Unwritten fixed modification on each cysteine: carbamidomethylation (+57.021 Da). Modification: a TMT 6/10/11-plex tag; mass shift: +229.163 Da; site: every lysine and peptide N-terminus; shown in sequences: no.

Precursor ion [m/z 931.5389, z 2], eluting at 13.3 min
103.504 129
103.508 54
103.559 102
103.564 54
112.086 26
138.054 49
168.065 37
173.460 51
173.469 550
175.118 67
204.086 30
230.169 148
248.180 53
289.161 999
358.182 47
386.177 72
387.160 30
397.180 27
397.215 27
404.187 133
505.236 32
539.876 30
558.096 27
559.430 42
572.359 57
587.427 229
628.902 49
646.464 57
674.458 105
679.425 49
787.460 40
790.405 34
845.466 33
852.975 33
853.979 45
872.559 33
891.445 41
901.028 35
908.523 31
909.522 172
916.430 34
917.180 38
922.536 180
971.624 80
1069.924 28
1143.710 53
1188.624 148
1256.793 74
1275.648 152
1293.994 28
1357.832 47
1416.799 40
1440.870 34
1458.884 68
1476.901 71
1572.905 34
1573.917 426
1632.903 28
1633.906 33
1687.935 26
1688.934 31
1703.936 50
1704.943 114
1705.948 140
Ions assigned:
  175.12 y1 +R
  289.16 y3 +GG
  404.19 y4 +N[+0.9840]
  505.24 y5 +T
  790.41 y8 +AIT
  891.45 y9 +T
  1188.62 y12 +PTV
  1275.65 y13 +S
  587.43 b1 +K
  674.46 b2 +S
  872.56 b4 +PT
  971.62 b5 +V
  1143.71 b7 +TA
  572.36 b7 2+
  1256.79 b8 +I
  628.90 b8 2+
  1357.83 b9 +T
  679.43 b9 2+
  1458.88 b10 +T
  1573.92 b11 +N[+0.9840]
  787.46 b11 2+
  386.18 y4-H2O
  387.16 y4-NH3
  1440.87 b10-H2O
  559.43 a1
  646.46 a2
  922.54 p-H2O 2+
  112.09 imm. R-NH3
  230.17 whole tag
Sequence: KSPTVTAITTN[+0.9840]GGR [99%]
Chemical formula: C74[13C]8H142N20[15N]2O26
Theoretical neutral mass: 1861.0675 Da
Matched intensity: 60%
Neutral mass: 1861.063 Da

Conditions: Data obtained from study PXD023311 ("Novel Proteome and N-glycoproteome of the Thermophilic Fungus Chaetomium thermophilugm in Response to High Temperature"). The sample is from Thermochaetoides thermophila. Experimental condition: strain: CGMCC 3.17990; material: mycelium; medium: CCM medium; time: 3 days growth; temperature: 30, 50 and 55 °C mixed in one TMT set; fraction: 16. The digesting enzyme was trypsin. MS instrument: Q Exactive Plus | fragmentation: HCD.